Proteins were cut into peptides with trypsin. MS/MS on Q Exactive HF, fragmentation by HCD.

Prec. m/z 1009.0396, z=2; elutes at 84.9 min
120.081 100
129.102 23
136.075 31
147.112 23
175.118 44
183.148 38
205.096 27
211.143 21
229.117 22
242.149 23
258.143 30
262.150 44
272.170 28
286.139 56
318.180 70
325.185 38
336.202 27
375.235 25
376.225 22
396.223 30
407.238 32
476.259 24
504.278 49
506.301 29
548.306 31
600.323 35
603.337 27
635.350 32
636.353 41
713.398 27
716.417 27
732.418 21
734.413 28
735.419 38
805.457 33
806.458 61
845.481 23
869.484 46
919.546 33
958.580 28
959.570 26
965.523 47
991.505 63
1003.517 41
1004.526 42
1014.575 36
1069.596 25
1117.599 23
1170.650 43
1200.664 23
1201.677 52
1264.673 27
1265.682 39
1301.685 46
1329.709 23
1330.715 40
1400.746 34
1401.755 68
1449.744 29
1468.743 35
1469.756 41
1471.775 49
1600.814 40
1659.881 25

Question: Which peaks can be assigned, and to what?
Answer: immonium F = 120.08, y1-H2O = 129.10, y1 = 147.11, b2 = 205.10, y2-NH3 = 258.14, internal-VEG = 286.14, b3 = 318.18, y3 = 376.23, y9-NH3^2 = 476.26, y5 = 548.31, y7 = 732.42, y8 = 869.48, y10 = 1069.60, y11 = 1170.65, y12 = 1301.69, b14 = 1469.76, y14 = 1471.78, y15 = 1600.81

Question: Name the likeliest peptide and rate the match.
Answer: FGIVEGLMTTVHAITATQK
Probability correct: 99%

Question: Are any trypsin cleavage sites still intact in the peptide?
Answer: None present.

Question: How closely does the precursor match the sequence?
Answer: Calculated m/z: 1009.0430; error: -3.3 ppm.

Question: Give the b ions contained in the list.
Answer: b2, b3 and b14.